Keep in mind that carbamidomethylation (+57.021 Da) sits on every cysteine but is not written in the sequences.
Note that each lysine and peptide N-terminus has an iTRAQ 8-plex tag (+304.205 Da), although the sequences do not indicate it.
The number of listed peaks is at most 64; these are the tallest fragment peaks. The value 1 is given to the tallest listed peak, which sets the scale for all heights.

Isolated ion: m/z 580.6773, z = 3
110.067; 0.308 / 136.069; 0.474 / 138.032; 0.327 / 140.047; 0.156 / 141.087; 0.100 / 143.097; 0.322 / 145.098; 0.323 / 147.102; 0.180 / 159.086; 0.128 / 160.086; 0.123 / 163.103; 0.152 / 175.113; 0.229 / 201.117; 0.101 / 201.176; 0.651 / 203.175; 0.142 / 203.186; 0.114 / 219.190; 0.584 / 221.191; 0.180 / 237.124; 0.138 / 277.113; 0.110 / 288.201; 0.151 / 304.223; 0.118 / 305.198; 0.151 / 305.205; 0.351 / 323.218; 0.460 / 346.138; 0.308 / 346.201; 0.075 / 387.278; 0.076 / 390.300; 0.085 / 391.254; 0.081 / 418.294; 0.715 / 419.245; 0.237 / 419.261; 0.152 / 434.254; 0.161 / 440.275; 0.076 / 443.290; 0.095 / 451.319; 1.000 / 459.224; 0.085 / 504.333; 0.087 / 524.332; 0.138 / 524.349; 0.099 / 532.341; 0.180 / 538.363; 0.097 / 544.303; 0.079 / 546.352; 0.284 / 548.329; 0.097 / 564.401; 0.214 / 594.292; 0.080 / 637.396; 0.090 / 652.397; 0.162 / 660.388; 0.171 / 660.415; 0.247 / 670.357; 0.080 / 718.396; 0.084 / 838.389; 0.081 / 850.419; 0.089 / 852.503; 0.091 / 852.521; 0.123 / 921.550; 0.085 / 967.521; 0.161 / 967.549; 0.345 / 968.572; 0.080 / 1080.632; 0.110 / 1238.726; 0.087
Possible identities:
#1 IQNLN[+0.9840]SLQHVLR | probable
PTMs: deamidation on N5
Elemental formula: C69[13C]7H130N23[15N]O22
Monoisotopic mass: 1738.9997 Da
Explained intensity: 18%
Backbone bonds with an ion: 9 of 11
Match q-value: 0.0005
Measured neutral mass: 1739.010 Da
Order not fixed by the main ion series: S6-L7, L11-R12
Peak assignments:
110.067; 0.308 <none> / 136.069; 0.474 <none> / 138.032; 0.327 <none> / 140.047; 0.156 <none> / 141.087; 0.100 <none> / 143.097; 0.322 <none> / 145.098; 0.323 <none> / 147.102; 0.180 <none> / 159.086; 0.128 <none> / 160.086; 0.123 <none> / 163.103; 0.152 <none> / 175.113; 0.229 <none> / 201.117; 0.101 <none> / 201.176; 0.651 <none> / 203.175; 0.142 <none> / 203.186; 0.114 <none> / 219.190; 0.584 <none> / 221.191; 0.180 <none> / 237.124; 0.138 <none> / 277.113; 0.110 <none> / 288.201; 0.151 <y2> / 304.223; 0.118 <none> / 305.198; 0.151 <none> / 305.205; 0.351 <none> / 323.218; 0.460 <none> / 346.138; 0.308 <none> / 346.201; 0.075 <none> / 387.278; 0.076 <y3> / 390.300; 0.085 <a1> / 391.254; 0.081 <none> / 418.294; 0.715 <b1> / 419.245; 0.237 <none> / 419.261; 0.152 <none> / 434.254; 0.161 <none> / 440.275; 0.076 <none> / 443.290; 0.095 <none> / 451.319; 1.000 <none> / 459.224; 0.085 <none> / 504.333; 0.087 <none> / 524.332; 0.138 <y4> / 524.349; 0.099 <none> / 532.341; 0.180 <none> / 538.363; 0.097 <none> / 544.303; 0.079 <none> / 546.352; 0.284 <b2> / 548.329; 0.097 <none> / 564.401; 0.214 <none> / 594.292; 0.080 <none> / 637.396; 0.090 <none> / 652.397; 0.162 <y5> / 660.388; 0.171 <b3> / 660.415; 0.247 <none> / 670.357; 0.080 <none> / 718.396; 0.084 <b10-NH3 2+> / 838.389; 0.081 <none> / 850.419; 0.089 <none> / 852.503; 0.091 <y7> / 852.521; 0.123 <none> / 921.550; 0.085 <none> / 967.521; 0.161 <y8> / 967.549; 0.345 <none> / 968.572; 0.080 <none> / 1080.632; 0.110 <y9> / 1238.726; 0.087 <none>

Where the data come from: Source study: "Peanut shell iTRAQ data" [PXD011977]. The biological source of the sample is Arachis hypogaea. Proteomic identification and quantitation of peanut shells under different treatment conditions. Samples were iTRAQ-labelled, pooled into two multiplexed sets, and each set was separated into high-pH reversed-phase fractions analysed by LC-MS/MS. Protease used: trypsin. Measurements were performed with TripleTOF 5600 as the instrument.